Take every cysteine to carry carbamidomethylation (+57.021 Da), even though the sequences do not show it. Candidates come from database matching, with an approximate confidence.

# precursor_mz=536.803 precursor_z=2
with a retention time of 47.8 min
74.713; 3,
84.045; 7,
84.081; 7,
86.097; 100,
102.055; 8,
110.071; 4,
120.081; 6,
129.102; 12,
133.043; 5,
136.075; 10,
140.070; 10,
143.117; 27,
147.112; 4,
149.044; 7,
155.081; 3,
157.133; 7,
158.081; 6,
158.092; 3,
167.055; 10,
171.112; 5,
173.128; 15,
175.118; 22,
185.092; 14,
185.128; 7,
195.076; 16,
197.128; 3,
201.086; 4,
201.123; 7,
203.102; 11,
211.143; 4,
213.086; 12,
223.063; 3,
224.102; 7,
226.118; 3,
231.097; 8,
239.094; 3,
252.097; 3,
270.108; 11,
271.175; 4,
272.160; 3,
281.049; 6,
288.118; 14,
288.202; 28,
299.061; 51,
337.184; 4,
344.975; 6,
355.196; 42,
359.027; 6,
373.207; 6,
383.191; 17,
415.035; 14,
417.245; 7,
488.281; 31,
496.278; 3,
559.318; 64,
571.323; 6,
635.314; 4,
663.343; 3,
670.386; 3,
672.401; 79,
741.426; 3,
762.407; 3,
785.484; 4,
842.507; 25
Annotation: 175.118 y1 +R, 288.202 y2 +L, 417.245 y3 +E, 488.281 y4 +A, 559.318 y5 +A, 672.401 y6 +L, 785.484 y7 +I, 842.507 y8 +G, 231.097 b2 +ET, 288.118 b3 +G, 158.092 y1-17, 271.175 y2-17, 213.086 b2-18, 270.108 b3-18, 383.191 b4-18, 496.278 b5-18, 102.055 a1, 203.102 a2, 143.117 internal GI-28, 157.133 internal LA-28, 171.112 internal GI, 185.128 internal LA, 201.086 internal AE, 272.160 internal TGI, 84.045 imm. E-18, 86.097 imm. L/I
Best candidate: ETGILAAELR
Confidence in the match: 0.99
Molecular formula: C46H81N13O16
Share of listed intensity explained: 61%
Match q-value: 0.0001
Order not fixed by the main ion series: E1-T2

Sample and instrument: Organism: Moorella thermoacetica ATCC 39073. Sample details: strain: ATCC 39073; material: spores; treatment: sporulation at 55 °C; medium: meat liver agar; extract: total spore protein extract. Proteins were digested with trypsin. For these measurements the instrument was Exactive Plus and fragmentation was done by HCD.